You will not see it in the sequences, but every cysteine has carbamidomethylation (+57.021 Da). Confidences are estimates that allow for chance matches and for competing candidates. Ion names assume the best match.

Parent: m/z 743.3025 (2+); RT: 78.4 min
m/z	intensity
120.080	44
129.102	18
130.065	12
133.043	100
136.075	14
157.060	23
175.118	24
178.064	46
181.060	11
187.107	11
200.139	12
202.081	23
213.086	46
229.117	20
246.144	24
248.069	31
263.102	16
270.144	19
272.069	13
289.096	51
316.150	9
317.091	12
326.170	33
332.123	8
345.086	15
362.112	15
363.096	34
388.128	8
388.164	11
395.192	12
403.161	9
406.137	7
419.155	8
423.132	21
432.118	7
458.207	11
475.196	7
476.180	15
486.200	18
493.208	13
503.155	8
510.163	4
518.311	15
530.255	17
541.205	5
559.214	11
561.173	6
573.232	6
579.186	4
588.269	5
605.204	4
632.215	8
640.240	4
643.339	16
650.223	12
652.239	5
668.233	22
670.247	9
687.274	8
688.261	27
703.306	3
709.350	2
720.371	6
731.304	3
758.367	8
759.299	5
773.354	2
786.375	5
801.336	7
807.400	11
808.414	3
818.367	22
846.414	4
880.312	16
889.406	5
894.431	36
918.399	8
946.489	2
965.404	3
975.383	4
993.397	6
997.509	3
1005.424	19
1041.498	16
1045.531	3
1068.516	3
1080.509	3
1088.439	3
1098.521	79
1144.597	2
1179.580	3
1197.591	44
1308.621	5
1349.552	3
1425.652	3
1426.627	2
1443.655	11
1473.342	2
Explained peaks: 246.144 = y2, 493.208 = y4, 818.367 = y7, 889.406 = y8, 263.102 = b2, 423.132 = b3, 510.163 = b4, 668.233 = b6, 880.312 = b8, 993.397 = b9, 229.117 = y2-NH3, 316.150 = y3-NH3, 475.196 = y4-H2O, 476.180 = y4-NH3, 703.306 = y6-H2O, 801.336 = y7-NH3, 579.186 = b5-H2O, 650.223 = b6-H2O, 975.383 = b9-H2O, 640.240 = a6, 965.404 = a9, 120.080 = imm F, 133.043 = imm C(cam)
Candidates, best first:
1. FDCSSAPDICSNL, 99%
Modifications: only the fixed ones
Formula: C60H92N16O24S2
Monoisotopic mass: 1484.5912 Da
Explained intensity: 27%
Backbone bonds with an ion: 8 of 12
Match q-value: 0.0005
Protein: DnaJ homolog subfamily C member 10 (DNAJC10, Q8IXB1)
Protein's organism: Homo sapiens
Specificity: one end was not made by the enzyme

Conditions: The study's record names Homo sapiens and Mus musculus. Digestion of the proteins employed trypsin. The instrument in this experiment was Orbitrap Exploris 480.